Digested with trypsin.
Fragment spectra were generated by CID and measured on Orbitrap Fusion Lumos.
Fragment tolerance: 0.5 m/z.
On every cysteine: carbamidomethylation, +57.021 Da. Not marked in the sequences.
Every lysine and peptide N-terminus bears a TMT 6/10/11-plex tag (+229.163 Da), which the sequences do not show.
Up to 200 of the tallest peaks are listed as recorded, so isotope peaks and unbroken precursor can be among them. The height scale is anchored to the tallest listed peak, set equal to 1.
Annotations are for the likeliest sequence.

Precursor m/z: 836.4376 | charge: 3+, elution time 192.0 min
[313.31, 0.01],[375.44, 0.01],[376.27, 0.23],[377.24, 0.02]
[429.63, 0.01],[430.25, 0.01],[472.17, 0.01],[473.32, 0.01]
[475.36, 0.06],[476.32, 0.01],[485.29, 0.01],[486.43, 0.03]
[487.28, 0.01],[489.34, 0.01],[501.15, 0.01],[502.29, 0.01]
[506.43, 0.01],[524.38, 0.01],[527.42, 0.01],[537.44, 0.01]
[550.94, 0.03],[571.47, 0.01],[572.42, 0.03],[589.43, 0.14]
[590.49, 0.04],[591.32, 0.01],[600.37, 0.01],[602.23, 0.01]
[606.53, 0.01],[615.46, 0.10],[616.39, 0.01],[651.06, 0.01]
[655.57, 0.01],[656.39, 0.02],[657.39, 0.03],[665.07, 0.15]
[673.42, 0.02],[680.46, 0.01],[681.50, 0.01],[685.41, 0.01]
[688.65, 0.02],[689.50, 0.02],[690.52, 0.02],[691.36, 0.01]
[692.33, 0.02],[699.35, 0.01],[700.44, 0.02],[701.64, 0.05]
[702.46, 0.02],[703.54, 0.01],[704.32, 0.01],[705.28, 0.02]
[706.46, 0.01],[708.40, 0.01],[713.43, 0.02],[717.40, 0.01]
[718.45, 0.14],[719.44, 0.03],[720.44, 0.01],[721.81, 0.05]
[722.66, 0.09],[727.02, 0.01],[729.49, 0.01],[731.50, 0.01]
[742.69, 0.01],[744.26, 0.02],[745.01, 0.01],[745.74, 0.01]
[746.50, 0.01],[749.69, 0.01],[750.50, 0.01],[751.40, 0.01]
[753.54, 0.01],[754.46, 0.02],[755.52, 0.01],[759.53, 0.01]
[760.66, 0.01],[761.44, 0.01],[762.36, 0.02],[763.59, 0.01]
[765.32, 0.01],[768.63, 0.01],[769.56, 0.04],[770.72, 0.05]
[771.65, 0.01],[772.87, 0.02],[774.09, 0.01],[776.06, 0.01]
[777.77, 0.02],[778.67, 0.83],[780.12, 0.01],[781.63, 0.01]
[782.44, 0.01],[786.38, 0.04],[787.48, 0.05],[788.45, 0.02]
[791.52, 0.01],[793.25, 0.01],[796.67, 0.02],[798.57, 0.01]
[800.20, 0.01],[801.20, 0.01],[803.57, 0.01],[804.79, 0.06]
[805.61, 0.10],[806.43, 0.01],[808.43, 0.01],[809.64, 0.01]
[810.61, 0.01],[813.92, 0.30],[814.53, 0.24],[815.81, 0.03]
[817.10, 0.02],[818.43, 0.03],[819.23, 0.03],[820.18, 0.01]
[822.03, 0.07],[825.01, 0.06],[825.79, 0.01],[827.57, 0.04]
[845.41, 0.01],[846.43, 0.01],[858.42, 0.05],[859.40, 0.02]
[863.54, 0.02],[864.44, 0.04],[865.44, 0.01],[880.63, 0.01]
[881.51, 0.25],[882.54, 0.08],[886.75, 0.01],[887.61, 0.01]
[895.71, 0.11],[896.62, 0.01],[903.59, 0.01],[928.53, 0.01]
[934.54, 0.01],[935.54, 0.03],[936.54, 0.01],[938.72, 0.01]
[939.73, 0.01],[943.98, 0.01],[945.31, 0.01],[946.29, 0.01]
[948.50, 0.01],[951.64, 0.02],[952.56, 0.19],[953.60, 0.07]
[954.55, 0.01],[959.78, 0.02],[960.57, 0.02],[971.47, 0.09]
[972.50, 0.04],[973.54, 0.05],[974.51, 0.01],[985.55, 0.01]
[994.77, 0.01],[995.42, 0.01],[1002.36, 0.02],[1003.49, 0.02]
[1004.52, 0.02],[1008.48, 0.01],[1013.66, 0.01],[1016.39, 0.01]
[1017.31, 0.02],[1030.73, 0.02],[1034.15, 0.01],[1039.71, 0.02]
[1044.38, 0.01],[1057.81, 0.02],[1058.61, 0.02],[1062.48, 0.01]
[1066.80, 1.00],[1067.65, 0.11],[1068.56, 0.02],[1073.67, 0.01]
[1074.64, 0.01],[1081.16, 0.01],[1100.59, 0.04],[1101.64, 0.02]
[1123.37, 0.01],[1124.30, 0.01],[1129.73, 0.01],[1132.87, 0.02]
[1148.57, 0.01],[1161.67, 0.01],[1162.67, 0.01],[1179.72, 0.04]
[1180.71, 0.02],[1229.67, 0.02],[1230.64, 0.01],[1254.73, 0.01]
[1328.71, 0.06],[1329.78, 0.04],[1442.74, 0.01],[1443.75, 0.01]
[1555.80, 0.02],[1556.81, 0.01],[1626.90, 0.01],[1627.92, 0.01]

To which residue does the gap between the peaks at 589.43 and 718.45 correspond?
Observed 129.02, residue mass 129.04, matched to glutamate (E).

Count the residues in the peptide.
It contains 19 residues.

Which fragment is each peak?
376.27: y1+ | 475.36: y2+ | 589.43: y3+ | 718.45: y4+ | 881.51: y5+ | 952.56: y6+ | 1179.72: y8+ | 787.48: b6+ | 858.42: b7+ | 971.47: b8+ | 1100.59: b9+ | 550.94: b9++ | 1229.67: b10+ | 615.46: b10++ | 1328.71: b11+ | 665.07: b11++ | 721.81: b12++ | 778.67: b13++ | 813.92: b14++ | 895.71: b15++ | 1066.80: b18++ | 572.42: y3-NH3+ | 864.44: y5-NH3+ | 935.54: y6-NH3+ | 377.24: y1+ M+1 | 476.32: y2+ M+1 | 719.44: y4+ M+1 | 788.45: b6+ M+1 | 859.40: b7+ M+1 | 865.44: y5-NH3+ M+1 | 882.54: y5+ M+1 | 936.54: y6-NH3+ M+1 | 972.50: b8+ M+1 | 1101.64: b9+ M+1 | 1180.71: y8+ M+1 | 1230.64: b10+ M+1 | 1329.78: b11+ M+1

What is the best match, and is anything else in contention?
DAADANAIEEVNLAYENVK (high)

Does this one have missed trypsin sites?
Missed sites: 0.

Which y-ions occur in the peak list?
y1, y2, y3, y4, y5, y6 and y8.